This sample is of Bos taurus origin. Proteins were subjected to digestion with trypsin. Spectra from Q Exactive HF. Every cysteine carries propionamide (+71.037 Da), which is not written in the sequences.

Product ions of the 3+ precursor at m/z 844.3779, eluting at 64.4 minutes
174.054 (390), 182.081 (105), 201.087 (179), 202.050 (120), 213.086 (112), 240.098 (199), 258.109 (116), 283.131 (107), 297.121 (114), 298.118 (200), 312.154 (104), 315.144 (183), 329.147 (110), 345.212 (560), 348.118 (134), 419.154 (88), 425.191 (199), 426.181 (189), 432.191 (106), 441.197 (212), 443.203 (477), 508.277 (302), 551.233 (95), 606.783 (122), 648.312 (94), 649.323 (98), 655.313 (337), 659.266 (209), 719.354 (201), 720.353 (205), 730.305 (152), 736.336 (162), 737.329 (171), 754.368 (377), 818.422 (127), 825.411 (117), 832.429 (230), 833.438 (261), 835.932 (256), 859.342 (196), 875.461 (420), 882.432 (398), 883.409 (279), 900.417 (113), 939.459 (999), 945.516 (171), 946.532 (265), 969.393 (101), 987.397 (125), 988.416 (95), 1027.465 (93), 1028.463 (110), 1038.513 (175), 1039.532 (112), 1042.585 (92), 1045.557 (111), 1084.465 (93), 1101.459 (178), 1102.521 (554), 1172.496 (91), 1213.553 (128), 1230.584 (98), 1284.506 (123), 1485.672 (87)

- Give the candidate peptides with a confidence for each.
  QWQPDVEW[Dioxidation]AEQYGGAVM[Oxidation]YPTK (high, 85%)

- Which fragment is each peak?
  201.087 is internal AE; 213.086 is internal PD; 240.098 is internal EQ-H2O; 258.109 is internal EQ; 298.118 is b2-NH3; 312.154 is internal PDV; 315.144 is b2; 329.147 is internal AEQ; 345.212 is y3; 348.118 is internal EW[Dioxidation]; 419.154 is internal EW[Dioxidation]A; 425.191 is b3-H2O; 426.181 is b3-NH3; 441.197 is internal PDVE; 443.203 is b3; 508.277 is y4; 606.783 is y11-H2O^2; 655.313 is y5; 659.266 is internal PDVEW[Dioxidation]; 730.305 is internal PDVEW[Dioxidation]A; 736.336 is b6-H2O; 737.329 is b6-NH3; 754.368 is y6; 825.411 is y7; 875.461 is y9-CH4SO; 882.432 is y8; 883.409 is b7; 939.459 is y9; 1101.459 is b8; 1102.521 is y10; 1172.496 is b9; 1213.553 is y11-NH3; 1230.584 is y11; 1284.506 is b10-NH3

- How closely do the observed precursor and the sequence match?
  That is an error of +0.3 ppm, since the calculated m/z is 844.3776.

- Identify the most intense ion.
  The ion at m/z 939.459 is y9, corresponding to the last 9 residues (GGAVMYPTK), charge 1+.

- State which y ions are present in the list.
  y3, y4, y5, y6, y7, y8, y9, y10 and y11.